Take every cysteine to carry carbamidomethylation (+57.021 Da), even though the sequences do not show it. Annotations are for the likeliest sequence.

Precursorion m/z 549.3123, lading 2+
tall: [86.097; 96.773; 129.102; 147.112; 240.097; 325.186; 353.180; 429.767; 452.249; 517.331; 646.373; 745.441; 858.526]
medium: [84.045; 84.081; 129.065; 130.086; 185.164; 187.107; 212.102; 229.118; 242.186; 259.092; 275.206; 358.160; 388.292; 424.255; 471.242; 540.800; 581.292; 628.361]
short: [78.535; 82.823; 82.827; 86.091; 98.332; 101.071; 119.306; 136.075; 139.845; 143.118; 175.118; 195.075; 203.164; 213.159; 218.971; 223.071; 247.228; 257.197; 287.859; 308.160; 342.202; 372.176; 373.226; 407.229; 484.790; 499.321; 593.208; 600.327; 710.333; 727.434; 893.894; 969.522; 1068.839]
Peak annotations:
mz,ion
147.112,y1 +K
275.206,y2 +K
388.292,y3 +L
517.331,y4 +E
646.373,y5 +E
745.441,y6 +V
373.226,y6++
858.526,y7 +I
429.767,y7++
240.097,b2 +(-17.03)-QQ
353.180,b3 +I
452.249,b4 +V
581.292,b5 +E
710.333,b6 +E
129.102,y1-H2O
130.086,y1-NH3
257.197,y2-H2O
499.321,y4-H2O
628.361,y5-H2O
727.434,y6-H2O
484.790,y8-H2O++
223.071,b2-NH3
84.045,a1
212.102,a2
325.186,a3
424.255,a4
540.800,prec-NH3++
185.164,internal IV-CO
213.159,internal IV
229.118,internal VE
242.186,internal LK
259.092,internal EE
342.202,internal IVE
358.160,internal VEE
372.176,internal EEL
471.242,internal IVEE
84.081,imm. K-NH3
86.097,imm. L/I
101.071,imm. Q
Candidate: (-17.03)-QQIVEELKK
Probability: 99%
Molecular formula: C49H84N12O16; Theoretical neutral mass: 1096.6128 Da; Precursor mass error: -2.5 ppm; Share of listed intensity explained: 90%; Backbone bonds with an ion: 7 of 8; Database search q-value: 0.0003; Precursor neutral mass: 1096.610 Da; Order not fixed by the main ion series: Q1-Q2

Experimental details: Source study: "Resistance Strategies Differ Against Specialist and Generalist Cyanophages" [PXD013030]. Recorded for this sample: organism: Synechococcus; treatment: cyanophage infection. Protease used: trypsin. Instrument: Q Exactive, HCD.